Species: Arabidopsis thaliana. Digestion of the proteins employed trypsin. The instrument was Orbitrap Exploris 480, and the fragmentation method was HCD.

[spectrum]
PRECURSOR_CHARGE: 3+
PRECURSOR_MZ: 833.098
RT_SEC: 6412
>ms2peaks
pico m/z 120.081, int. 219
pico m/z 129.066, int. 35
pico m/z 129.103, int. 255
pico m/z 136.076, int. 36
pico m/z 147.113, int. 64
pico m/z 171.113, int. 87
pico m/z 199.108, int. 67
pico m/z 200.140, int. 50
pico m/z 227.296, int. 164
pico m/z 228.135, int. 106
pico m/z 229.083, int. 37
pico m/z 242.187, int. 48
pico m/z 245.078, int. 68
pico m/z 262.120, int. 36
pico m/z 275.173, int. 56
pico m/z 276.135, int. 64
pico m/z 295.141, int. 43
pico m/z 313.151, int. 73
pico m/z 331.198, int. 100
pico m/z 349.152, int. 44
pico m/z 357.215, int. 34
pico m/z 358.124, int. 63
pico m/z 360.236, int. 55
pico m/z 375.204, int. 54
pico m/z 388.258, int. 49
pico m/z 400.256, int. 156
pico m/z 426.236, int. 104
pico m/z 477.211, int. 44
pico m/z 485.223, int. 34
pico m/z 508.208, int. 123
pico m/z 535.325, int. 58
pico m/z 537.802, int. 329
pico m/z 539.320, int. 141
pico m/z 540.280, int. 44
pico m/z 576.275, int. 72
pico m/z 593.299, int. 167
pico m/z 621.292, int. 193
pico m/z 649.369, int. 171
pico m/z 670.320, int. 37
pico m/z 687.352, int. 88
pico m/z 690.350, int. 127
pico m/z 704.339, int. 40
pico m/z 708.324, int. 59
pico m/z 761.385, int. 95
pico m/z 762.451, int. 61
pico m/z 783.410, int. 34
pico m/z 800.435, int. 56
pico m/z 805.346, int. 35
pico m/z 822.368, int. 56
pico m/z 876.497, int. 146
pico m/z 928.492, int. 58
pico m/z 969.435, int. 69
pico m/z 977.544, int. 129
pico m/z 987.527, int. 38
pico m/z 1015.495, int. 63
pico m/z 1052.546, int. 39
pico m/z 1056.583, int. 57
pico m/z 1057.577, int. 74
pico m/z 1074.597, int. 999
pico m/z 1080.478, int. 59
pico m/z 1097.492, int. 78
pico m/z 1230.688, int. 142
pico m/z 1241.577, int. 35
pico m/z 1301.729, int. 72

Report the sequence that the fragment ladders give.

With a charge of 3+, the precursor at m/z 833.098 amounts to 2496.272 Da as a neutral molecule.

y series, read from the C-terminus, starting from water plus a proton (19.018):
y1 147.113: +128.095 = K
y2 275.173: +128.060 = Q
y3 388.258: +113.085 = L/I
y4 535.325: +147.067 = F
y5 649.369: +114.044 = N
y6 762.451: +113.082 = L/I
y7 876.497: +114.046 = N
y8 977.544: +101.047 = T
y9 1074.597: +97.053 = P
y? 1230.688: +156.091 = a gap (could be R, or G + V, in either order)
y? 1301.729: +71.041 = A
Last y -> MH+ (whole peptide): 1195.55 = a stretch of undetermined residues

b series, read from the N-terminus, starting from a proton (1.007):
b2 242.187: +241.180 = a gap (could be K + L/I, in either order)
b3 357.215: +115.028 = D
b4 508.208: +150.993 = C(+47.98)
b5 621.292: +113.084 = L/I
b6 708.324: +87.032 = S
b7 822.368: +114.044 = N
b8 969.435: +147.067 = F
b9 1097.492: +128.057 = Q

b 1097.492 plus y 1301.729 differs from the neutral mass plus two protons by 99.07 = V

Result: <241.180>DC[Trioxidation]LSNFQVA<156.091>PTNLNFLQK, incomplete where a mass is shown. Read L as L or I.

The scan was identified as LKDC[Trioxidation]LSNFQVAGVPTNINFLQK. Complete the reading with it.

241.180 = LK (calculated 241.179)
156.091 = GV (calculated 156.090)
The peptide's calculated mass is 2496.268 Da.

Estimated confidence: probable
Labelled peaks: F immonium 120.081; internal-AG 129.066; y1-H2O 129.103; y1 147.113; internal-VA 171.113; internal-PT 199.108; internal-QV-CO 200.140; internal-QV 228.135; b2 242.187; internal-NF 262.120; y2 275.173; internal-FQ 276.135; internal-PTN-H2O 295.141; internal-PTN 313.151; internal-SNF 349.152; b3 357.215; internal-FQV 375.204; y3 388.258; internal-PTNI 426.236; internal-SNFQ 477.211; b8^2 485.223; b4 508.208; y4 535.325; y9^2 537.802; internal-PTNIN 540.280; a5 593.299; b5 621.292; y5 649.369; internal-PTNINF 687.352; b6 708.324; y6 762.451; b7-NH3 805.346; b7 822.368; y7 876.497; b8 969.435; y8 977.544; y9-H2O 1056.583; y9-NH3 1057.577; y9 1074.597; b9-NH3 1080.478; b9 1097.492; y11 1230.688; y12 1301.729